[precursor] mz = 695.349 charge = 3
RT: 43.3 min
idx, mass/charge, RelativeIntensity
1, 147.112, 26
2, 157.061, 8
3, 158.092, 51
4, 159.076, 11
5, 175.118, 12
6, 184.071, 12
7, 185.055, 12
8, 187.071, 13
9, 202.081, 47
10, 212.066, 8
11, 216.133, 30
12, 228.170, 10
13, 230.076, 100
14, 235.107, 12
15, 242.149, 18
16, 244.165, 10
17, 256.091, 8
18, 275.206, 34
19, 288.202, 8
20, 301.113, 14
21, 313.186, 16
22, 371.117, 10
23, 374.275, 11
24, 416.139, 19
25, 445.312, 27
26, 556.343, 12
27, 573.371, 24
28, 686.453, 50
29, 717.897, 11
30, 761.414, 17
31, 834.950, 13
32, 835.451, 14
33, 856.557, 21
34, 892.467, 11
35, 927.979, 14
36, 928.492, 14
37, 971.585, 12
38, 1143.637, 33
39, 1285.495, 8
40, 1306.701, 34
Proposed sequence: (cam)-GDADFSKYGDDGILQAVKK
Probability: 65%
Also possible: GD(cam)ADFSKYGDDGILQAVKK 10%
Measured neutral mass: 2083.025 Da
Peaks accounted for, assuming the first: 230.076 b2 | 686.453 y6 | 202.081 a2 | 275.206 y2 | 1306.701 y12 | 1143.637 y11 | 216.133 internal-SK | 445.312 y4 | 147.112 y1 | 573.371 y5 | 856.557 y8 | 416.139 b4 | 242.149 internal-LQ | 761.414 y14(2+) | 313.186 internal-LQA | 927.979 y17(2+) | 835.451 y15(2+) isotope | 301.113 b3 | 187.071 internal-DA | 834.950 y15(2+) | 971.585 y9 | 556.343 y5-NH3 | 235.107 internal-FS | 374.275 y3 | 892.467 y16(2+) | 159.076 internal-DA-CO | 717.897 y13(2+) | 228.170 internal-VK | 1285.495 b12 | 212.066 b2-H2O

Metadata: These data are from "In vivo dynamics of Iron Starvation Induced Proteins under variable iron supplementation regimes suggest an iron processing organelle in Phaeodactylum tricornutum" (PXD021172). The sample was prepared from Phaeodactylum tricornutum. Sample conditions: material: cells. Digestion protease: trypsin. Instrument = Q Exactive Plus.